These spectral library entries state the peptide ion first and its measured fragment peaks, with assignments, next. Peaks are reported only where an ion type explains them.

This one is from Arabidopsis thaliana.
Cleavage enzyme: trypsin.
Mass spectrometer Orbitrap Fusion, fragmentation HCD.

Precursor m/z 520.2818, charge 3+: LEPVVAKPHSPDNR
102.054: 39 imm E
110.071: 39 imm H
169.133: 520 int PV-28
175.118: 142 y1
197.128: 477 int PV
200.139: 93 int AK
215.139: 514 a2
235.119: 72 int PH
243.134: 218 b2
272.136: 69 y2-17
289.162: 604 y2
296.197: 200 int PVV
367.235: 127 int PVVA
402.688: 54 y7-18^2
411.697: 239 y7^2
439.574: 619 y12^3
475.746: 111 y8^2
501.240: 195 y4
511.261: 146 y9^2
534.233: 65 int PHSPD
551.785: 86 y10-18^2
560.797: 761 y10^2
588.278: 135 y5
610.334: 373 y11^2
649.842: 58 y12-18^2
658.859: 454 y12^2
822.387: 999 y7
950.487: 85 y8
1021.515: 95 y9
Estimated probability: 99%

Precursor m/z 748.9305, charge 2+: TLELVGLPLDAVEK
129.102: 40 y1-18
183.149: 37 int LP-28
187.144: 593 a2
197.128: 54 b2-18
211.144: 39 int LP
215.139: 611 b2
243.134: 171 int LE
270.180: 33 int LVG
276.156: 54 y2
286.140: 31 int DAV
316.189: 34 a3
324.194: 35 int ELV-18
326.171: 216 b3-18
342.201: 26 int ELV
344.181: 668 b3
356.218: 42 int LEL
375.227: 60 y3
397.209: 164 int PLDA
429.271: 66 a4
439.254: 71 b4-18
446.261: 140 y4
457.265: 241 b4
496.277: 179 int PLDAV
538.322: 54 b5-18
556.332: 33 b5
561.287: 88 y5
595.344: 75 b6-18
613.352: 36 b6
625.320: 77 int PLDAVE
771.423: 951 y7
884.507: 139 y8
941.528: 999 y9
1040.596: 417 y10
1153.680: 155 y11
1264.724: 30 y12-18
1282.728: 95 y12
Estimated probability: 99%

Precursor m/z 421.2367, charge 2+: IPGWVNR
86.096: 442 imm L/I
112.086: 17 imm R-17
127.086: 70 int PG-28
155.081: 142 int PG
158.092: 20 y1-17
159.091: 131 imm W
175.118: 124 y1
183.148: 64 a2
211.144: 35 b2
214.117: 14 int VN
216.115: 15 int GW-28
244.108: 62 int GW
272.135: 52 y2-17
279.144: 44 y4-17^2
287.657: 11 y4^2
289.162: 63 y2
341.159: 69 int PGW
343.174: 16 int GWV
356.183: 20 y6-17^2
364.695: 783 y6^2
371.204: 27 y3-17
388.230: 216 y3
412.236: 27 prec-18^2
440.228: 29 int PGWV
574.308: 317 y4
614.306: 29 y5-17
631.329: 999 y5
711.362: 16 y6-17
728.381: 368 y6
Estimated probability: 99%

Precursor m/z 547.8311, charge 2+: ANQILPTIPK
84.045: 128 imm Q-17
84.082: 73 imm K-17
86.097: 287 imm L/I
101.072: 352 imm Q
129.104: 116 y1-18
147.115: 81 y1
158.094: 45 a2
169.063: 148 b2-17
181.100: 95 int PT-18
186.090: 293 b2
199.111: 78 int PT
211.145: 32 int LP
214.158: 76 int QI-28
226.159: 128 y2-18
242.154: 57 int QI
243.113: 138 int NQ
244.169: 999 y2
278.183: 93 y5^2
294.186: 214 int LPT-18
297.124: 155 b3-17
312.197: 177 int LPT
314.151: 461 b3
356.197: 40 int NQI
357.256: 99 y3
410.210: 102 b4-17
425.283: 172 int ILPT
427.237: 139 b4
446.294: 236 y8-18^2
458.303: 39 y4
537.348: 45 y5-18
540.321: 49 b5
555.359: 878 y5
650.435: 49 y6-18
668.446: 763 y6
781.532: 352 y7
892.570: 77 y8-17
909.594: 119 y8
Estimated probability: 99%